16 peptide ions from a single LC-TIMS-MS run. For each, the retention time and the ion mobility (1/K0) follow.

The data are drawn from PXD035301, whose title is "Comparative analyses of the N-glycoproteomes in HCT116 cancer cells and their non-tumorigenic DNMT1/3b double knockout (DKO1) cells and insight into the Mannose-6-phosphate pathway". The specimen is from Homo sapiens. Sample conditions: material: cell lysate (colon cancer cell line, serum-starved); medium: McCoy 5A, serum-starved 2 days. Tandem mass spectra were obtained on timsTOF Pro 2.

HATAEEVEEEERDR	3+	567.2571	9.0	0.888
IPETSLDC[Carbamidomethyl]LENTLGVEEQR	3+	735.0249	41.2	0.982
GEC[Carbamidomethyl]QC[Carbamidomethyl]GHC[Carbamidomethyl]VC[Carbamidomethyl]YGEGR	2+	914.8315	8.6	1.072
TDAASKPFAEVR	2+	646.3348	13.7	0.975
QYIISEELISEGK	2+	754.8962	34.0	1.038
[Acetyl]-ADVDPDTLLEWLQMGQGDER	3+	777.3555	53.2	0.942
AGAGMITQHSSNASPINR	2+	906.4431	15.2	1.154
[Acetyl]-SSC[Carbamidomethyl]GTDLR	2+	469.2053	6.0	0.812
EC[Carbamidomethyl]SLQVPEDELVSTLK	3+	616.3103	39.3	0.885
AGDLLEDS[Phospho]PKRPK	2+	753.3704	13.1	1.034
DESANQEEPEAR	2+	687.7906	8.4	0.943
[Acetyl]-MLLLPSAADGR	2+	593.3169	48.0	0.969
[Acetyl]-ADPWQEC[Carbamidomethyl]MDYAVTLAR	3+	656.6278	49.4	0.900
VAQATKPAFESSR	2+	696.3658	9.7	0.995
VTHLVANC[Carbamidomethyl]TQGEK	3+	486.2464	8.2	0.786
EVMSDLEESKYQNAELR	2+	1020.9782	24.9	1.210